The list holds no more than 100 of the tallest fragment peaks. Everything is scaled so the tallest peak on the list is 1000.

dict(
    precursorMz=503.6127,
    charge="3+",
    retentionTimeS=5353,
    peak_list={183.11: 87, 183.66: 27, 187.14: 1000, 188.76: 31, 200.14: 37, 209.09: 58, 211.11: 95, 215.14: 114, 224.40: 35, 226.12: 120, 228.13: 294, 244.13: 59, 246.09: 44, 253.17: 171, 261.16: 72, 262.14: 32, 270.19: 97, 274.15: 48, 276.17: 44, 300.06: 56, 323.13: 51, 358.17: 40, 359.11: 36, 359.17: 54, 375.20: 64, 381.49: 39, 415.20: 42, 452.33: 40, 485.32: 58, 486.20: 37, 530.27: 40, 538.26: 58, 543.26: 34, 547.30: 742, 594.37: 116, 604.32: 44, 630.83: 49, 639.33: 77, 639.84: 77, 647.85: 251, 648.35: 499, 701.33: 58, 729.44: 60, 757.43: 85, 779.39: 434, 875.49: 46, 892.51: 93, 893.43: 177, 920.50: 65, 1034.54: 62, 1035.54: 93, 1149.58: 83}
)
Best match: TIIRPINYYNNK
Estimated confidence: fairly high, 90%
Next best: none
Theoretical neutral mass: 1507.8147 Da | Mass error: +1.0 ppm | Intensity explained: 30% | Bonds covered: 5 of 11
Peak assignments:
mz,ion
187.14,a2
215.14,b2
244.13,y2-17
261.16,y2
358.17,y3-17
375.20,y3
538.26,y4
639.33,y10-17^2
639.84,y10-17^2 M+1
647.85,y10^2
701.33,y5

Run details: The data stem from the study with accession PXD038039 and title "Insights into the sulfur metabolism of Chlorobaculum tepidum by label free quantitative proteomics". The biological material was derived from Chlorobaculum tepidum TLS. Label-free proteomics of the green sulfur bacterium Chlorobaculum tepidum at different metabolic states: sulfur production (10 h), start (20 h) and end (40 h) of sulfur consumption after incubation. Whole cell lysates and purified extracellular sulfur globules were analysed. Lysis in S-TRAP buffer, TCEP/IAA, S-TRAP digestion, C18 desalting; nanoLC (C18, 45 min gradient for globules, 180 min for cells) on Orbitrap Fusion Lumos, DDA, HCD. Protease: trypsin. Note that fragmentation was by HCD.